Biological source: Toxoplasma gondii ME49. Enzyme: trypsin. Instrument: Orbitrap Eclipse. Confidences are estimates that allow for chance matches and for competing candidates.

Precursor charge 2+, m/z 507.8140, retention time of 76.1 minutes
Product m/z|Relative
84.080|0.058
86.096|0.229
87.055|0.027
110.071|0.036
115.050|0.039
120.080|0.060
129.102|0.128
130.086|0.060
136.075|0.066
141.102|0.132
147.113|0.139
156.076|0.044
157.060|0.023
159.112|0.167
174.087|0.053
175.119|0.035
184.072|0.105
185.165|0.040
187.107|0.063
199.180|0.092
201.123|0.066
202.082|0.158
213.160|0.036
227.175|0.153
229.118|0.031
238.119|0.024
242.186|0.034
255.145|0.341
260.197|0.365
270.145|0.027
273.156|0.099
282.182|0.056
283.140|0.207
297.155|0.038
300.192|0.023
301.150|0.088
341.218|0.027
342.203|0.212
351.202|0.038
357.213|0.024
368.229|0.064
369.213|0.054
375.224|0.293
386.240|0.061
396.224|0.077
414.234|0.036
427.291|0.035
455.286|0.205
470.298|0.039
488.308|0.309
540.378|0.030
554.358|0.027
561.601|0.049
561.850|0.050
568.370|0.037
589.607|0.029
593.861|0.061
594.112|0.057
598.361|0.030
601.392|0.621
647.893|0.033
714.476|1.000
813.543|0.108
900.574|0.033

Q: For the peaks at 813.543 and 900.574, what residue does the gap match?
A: A residue mass of 87.032, that of serine (S), matches the observed gap of 87.031.

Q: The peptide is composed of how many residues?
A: The peptide is 10 residues long.

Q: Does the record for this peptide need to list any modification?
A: Negative.

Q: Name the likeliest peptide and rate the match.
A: GGSVLLIDLK
Estimated probability: 0.99
Other candidates: none

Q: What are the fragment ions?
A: 84.080 = imm. K-NH3 | 86.096 = imm. L/I | 87.055 = a2 | 115.050 = b2 | 129.102 = y1-H2O | 130.086 = y1-NH3 | 147.113 = y1 | 159.112 = internal SV-CO | 174.087 = a3 | 184.072 = b3-H2O | 185.165 = internal VL-CO | 187.107 = internal SV | 199.180 = internal LL-CO | 201.123 = internal ID-CO | 202.082 = b3 | 213.160 = internal VL | 227.175 = internal LL | 229.118 = internal ID | 242.186 = y2-H2O | 260.197 = y2 | 273.156 = a4 | 282.182 = internal SVL-H2O | 283.140 = b4-H2O | 300.192 = internal SVL | 301.150 = b4 | 342.203 = internal LID | 357.213 = y3-H2O | 375.224 = y3 | 386.240 = a5 | 396.224 = b5-H2O | 414.234 = b5 | 455.286 = internal LLID | 470.298 = y4-H2O | 488.308 = y4 | 601.392 = y5 | 714.476 = y6 | 813.543 = y7 | 900.574 = y8

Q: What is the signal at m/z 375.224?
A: m/z 375.224 is labelled y3, which refers to the last 3 residues (DLK), charge 1+.

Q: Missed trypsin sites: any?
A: Count: 0.